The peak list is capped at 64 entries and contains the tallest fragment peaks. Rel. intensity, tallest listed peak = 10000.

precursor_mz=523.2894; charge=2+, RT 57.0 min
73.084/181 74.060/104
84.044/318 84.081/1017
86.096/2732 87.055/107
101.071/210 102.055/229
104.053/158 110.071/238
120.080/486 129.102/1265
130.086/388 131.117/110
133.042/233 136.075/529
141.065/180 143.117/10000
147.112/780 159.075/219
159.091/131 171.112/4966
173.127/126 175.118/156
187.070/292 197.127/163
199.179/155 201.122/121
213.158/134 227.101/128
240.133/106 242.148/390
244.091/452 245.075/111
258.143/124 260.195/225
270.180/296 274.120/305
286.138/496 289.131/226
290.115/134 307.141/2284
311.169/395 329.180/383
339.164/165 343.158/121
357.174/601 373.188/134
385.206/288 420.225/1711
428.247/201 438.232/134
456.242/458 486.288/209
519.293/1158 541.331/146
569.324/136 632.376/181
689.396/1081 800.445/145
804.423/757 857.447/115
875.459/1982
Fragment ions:
147.11 y1+
307.14 y2+
420.23 y3+
519.29 y4+
632.38 y5+
689.40 y6+
804.42 y7+
875.46 y8+
438.23 y8++
171.11 b2+
242.15 b3+
357.17 b4+
129.10 y1-H2O+
130.09 y1-NH3+
289.13 y2-H2O+
290.12 y2-NH3+
857.45 y8-H2O+
339.16 b4-H2O+
143.12 a2+
329.18 a4+
159.08 internal-AD-CO
187.07 internal-AD
213.16 internal-IV
244.09 internal-ADG
270.18 internal-GIV
274.12 internal-LC[Carbamidomethyl]
286.14 internal-VAD
343.16 internal-VADG
373.19 internal-VLC[Carbamidomethyl]
385.21 internal-DGIV
84.08 imm K-NH3
86.10 imm L/I
133.04 imm C(cam)
Peptide matches:
1) AVADGIVLC[Carbamidomethyl]K (prob. 99%)
Theoretical neutral mass: 1044.5638 Da
Explained intensity: 85%
Bonds covered: 8 of 9
Organism: Sparus aurata
Measured neutral mass: 1044.564 Da
Order taken from the database: A1-V2

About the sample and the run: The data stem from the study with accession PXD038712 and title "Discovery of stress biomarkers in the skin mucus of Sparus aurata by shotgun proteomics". The sample under study is from Sparus aurata. Sample conditions: material: skin mucus; treatment: repeated net-handling. Protein cleavage by trypsin. Tandem mass spectra were obtained on Q Exactive.